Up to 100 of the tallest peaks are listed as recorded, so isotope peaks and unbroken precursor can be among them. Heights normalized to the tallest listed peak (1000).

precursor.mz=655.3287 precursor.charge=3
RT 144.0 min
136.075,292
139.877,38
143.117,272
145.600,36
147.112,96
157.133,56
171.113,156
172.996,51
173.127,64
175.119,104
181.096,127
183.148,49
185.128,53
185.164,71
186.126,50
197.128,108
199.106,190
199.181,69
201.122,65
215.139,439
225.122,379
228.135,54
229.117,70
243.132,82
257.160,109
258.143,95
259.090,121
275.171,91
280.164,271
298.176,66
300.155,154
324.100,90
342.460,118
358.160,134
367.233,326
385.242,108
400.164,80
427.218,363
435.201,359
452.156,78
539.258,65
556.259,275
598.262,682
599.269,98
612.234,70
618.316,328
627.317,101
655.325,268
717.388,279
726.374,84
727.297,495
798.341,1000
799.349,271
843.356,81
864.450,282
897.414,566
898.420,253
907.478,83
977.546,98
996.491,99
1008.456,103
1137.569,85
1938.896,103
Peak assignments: 147.112 = y1 | 275.171 = y2 | 435.201 = y3 | 598.262 = y4 | 727.297 = y5 | 798.341 = y6 | 897.414 = y7 | 996.491 = y8 | 243.132 = b2 | 300.155 = b3 | 257.160 = y2-H2O | 258.143 = y2-NH3 | 225.122 = b2-H2O | 215.139 = a2 | 655.325 = precursor 3+ | 143.117 = int(LG-CO) | 171.113 = int(LG) | 173.127 = int(TV-CO) | 181.096 = int(PT-H2O) | 199.106 = int(PT) | 201.122 = int(TV) | 229.117 = int(VE) | 259.090 = int(EE) | 280.164 = int(PTV-H2O) | 298.176 = int(PTV) | 324.100 = int(YC(cam)) | 358.160 = int(VEE) | 427.218 = int(PTVE) | 452.156 = int(YC(cam)Q) | 556.259 = int(PTVEE) | 136.075 = Imm-Y | 599.269 = y4 isotope | 799.349 = y6 isotope | 898.420 = y7 isotope
Assignment: ELGIPTVEEVVAEYC(cam)QK
Conf.: secure, 99%
Competing matches: n/a
Mods: carbamidomethylation on C15
Calculated monoisotopic mass: 1962.9608 Da
Precursor error: +1.7 ppm
Explained intensity: 72%
From protein: ACAD10 (MEDL_20494, A0A8S3RDD0)
Protein's organism: Mytilus edulis
Order not shown by the fragments: E1-L2, I4-E9

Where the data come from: Source organism: Mytilus edulis. Conditions of this sample: material: digestive gland mitochondria; extract: phosphoprotein enrichment; treatment: normoxic control. For digestion, trypsin was used. Note that the instrument was Q Exactive.